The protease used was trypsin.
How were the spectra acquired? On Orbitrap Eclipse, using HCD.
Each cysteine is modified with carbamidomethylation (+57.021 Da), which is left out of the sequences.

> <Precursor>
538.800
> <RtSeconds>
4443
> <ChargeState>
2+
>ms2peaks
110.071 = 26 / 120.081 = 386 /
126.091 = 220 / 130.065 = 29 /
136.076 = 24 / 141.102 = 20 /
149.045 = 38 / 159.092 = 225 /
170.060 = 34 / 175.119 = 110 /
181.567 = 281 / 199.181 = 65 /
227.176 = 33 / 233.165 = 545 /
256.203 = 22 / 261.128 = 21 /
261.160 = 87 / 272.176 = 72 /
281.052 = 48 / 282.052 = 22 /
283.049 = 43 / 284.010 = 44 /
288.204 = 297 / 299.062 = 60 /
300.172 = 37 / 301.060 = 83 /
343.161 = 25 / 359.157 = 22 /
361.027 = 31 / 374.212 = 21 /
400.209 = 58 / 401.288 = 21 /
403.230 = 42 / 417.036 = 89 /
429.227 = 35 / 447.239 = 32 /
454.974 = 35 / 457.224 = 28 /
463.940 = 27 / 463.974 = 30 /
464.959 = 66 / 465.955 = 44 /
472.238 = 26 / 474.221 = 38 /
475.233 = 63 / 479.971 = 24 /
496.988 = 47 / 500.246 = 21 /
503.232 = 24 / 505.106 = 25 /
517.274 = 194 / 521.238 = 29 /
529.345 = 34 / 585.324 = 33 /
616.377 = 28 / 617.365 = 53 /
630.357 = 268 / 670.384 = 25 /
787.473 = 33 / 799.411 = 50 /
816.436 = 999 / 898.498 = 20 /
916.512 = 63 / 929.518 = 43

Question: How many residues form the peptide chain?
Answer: Residue count: 8.

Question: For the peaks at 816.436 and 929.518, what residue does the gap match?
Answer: The residue matching the gap of 113.082 is leucine or isoleucine (L/I), residue mass 113.084.

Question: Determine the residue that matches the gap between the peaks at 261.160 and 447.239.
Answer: The match is tryptophan (W): gap 186.079, residue mass 186.079.

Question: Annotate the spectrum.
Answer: 175.119 y1, 288.204 y2, 403.230 y3, 517.274 y4, 630.357 y5, 816.436 y6, 929.518 y7, 261.160 b2, 447.239 b3, 500.246 y4-NH3, 799.411 y6-NH3, 400.209 y6-NH3 2+, 429.227 b3-H2O, 233.165 a2, 272.176 int(IW-CO), 300.172 int(IW), 343.161 int(LND), 120.081 F immonium, 159.092 W immonium

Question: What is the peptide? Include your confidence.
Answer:
- FIWLNDLR | very strong

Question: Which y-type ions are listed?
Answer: y1, y2, y3, y4, y5, y6 and y7.